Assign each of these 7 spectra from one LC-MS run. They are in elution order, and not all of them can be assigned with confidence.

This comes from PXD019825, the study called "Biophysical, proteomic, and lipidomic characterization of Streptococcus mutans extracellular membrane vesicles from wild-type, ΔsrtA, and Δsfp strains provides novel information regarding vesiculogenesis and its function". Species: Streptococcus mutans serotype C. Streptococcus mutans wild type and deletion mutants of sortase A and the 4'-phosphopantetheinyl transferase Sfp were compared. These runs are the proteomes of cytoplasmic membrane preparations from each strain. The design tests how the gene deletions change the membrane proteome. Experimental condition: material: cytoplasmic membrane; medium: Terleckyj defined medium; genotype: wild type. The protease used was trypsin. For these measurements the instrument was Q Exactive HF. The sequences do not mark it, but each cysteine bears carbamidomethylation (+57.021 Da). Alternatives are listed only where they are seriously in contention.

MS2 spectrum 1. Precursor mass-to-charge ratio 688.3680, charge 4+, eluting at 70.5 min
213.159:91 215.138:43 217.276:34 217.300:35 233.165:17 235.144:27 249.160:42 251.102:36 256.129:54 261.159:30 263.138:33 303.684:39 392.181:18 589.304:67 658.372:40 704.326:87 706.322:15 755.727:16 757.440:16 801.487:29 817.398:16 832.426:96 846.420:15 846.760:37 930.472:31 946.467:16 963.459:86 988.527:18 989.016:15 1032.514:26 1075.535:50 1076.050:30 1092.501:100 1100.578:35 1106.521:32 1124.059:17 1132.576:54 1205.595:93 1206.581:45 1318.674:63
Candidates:
1. VISSVNSSSTKDLLLLEMKDNNSVR via the M+1 peak 0.90
Modified residues: none | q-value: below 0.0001
Fragment assignments:
213.159 b2
589.304 y5
704.326 y6
832.426 y7
846.420 y23^3
846.760 y23^3 M+1
963.459 y8
988.527 y17^2
1092.501 y9
1124.059 y20-NH3^2
1132.576 y20^2
1205.595 b12
1318.674 b13

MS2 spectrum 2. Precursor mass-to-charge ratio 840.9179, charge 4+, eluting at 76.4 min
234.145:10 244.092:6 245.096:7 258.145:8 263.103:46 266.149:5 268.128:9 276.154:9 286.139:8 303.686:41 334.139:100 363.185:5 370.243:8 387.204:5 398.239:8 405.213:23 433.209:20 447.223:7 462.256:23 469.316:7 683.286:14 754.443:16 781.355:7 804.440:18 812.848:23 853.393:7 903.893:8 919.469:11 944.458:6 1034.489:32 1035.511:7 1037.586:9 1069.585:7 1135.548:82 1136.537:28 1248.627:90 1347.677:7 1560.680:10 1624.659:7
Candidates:
1. VKVAAPSTPVSITGLNEAPM[Oxidation]AGDHFAVYEDEK via the M+1 peak 0.55
Fragment assignments:
258.145 y2-H2O
276.154 y2
469.316 b5
683.286 y5
754.443 b8
812.848 y14^2
853.393 y7
1037.586 b11

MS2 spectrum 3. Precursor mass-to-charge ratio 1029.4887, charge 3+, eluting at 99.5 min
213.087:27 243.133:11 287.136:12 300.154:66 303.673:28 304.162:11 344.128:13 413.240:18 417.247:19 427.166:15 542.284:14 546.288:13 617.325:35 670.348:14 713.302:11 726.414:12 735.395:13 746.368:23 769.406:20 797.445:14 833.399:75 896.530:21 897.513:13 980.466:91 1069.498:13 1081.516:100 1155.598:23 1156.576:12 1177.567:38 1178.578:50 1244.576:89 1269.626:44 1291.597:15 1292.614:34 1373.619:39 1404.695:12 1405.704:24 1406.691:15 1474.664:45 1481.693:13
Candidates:
1. ILQEEGCGVDCATDVELKM[Oxidation]ADKLGFDR via the M+1 peak 0.45
Fragment assignments:
304.162 y5^2
670.348 b6
769.406 y13^2
833.399 y7-NH3
1178.578 y10-H2O

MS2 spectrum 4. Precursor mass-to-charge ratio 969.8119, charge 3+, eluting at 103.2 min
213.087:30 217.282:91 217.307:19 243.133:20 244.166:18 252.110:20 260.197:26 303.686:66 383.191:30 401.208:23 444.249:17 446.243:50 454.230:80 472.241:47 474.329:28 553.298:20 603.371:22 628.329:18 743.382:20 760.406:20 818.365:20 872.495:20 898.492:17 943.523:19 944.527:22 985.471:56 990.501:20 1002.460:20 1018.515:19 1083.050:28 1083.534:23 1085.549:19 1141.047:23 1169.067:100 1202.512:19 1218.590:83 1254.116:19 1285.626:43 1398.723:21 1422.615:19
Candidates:
1. EIISTQFESHFAREVFPSIDEPEAK via the M+1 peak 0.40
Fragment assignments:
243.133 b2
401.208 y7^2
444.249 y4
985.471 y9

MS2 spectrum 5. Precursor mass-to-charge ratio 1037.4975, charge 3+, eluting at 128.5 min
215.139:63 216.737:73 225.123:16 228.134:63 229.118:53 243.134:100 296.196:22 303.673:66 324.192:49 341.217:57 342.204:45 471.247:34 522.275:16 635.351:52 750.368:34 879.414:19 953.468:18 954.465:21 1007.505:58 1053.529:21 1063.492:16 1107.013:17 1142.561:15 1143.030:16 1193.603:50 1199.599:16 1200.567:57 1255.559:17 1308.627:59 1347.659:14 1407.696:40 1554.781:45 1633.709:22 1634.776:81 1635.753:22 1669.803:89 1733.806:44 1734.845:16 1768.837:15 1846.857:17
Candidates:
1. ELVELQDASN[Deamidated]GNAVDFVDSVKEDIFAER 0.70
2. ELVELQDASNGN[Deamidated]AVDFVDSVKEDIFAER 0.20
These differ only in where the modification sits.
Fragment assignments for the leading candidate:
215.139 a2
225.123 b2-H2O
229.118 int(VE)
243.134 b2
324.192 b3-H2O
342.204 b3
471.247 b4
522.275 y4
635.351 y5
750.368 y6
879.414 y7
1007.505 y8
1063.492 y19^2
1107.013 y20^2
1142.561 y21^2
1193.603 y10
1255.559 y23-NH3^2
1308.627 y11
1407.696 y12
1554.781 y13
1669.803 y14
1768.837 y15

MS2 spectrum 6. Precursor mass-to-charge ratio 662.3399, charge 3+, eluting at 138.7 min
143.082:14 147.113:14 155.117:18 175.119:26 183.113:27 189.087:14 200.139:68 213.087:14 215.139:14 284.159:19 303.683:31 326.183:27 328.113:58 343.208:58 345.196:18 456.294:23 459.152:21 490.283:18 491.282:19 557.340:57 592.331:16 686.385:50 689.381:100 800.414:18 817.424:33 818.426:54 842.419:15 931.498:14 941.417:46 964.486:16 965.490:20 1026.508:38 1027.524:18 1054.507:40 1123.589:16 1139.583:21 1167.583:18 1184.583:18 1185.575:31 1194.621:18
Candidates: unidentified

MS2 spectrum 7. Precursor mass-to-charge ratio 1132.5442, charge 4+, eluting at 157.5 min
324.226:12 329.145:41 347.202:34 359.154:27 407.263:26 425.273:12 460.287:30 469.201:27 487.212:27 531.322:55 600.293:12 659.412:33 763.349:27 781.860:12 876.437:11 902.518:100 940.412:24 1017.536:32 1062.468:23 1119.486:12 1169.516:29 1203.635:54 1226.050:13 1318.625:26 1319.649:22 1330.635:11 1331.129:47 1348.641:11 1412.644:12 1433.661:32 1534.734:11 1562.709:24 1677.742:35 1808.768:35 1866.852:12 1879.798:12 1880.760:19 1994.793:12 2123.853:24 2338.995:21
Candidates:
1. SAAEQIDYIEELVNKYPIITIEDAMDEN[Deamidated]DWDGWKALTAR 0.95
Modified residues: deamidation on N28 | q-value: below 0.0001
Fragment assignments:
324.226 int(PII)
329.145 int(AEQ)
347.202 y3
359.154 b4
425.273 int(PIIT)
460.287 y4
469.201 b5-H2O
487.212 b5
531.322 y5
600.293 b6
659.412 y6
781.860 y13^2
902.518 y8
940.412 y16^2
1017.536 y9
1062.468 y18^2
1169.516 y20^2
1203.635 y10
1226.050 y21^2
1318.625 y11
1331.129 y23^2
1412.644 y24^2
1433.661 y12
1562.709 y13
1677.742 y14
1808.768 y15
1879.798 y16
2123.853 y18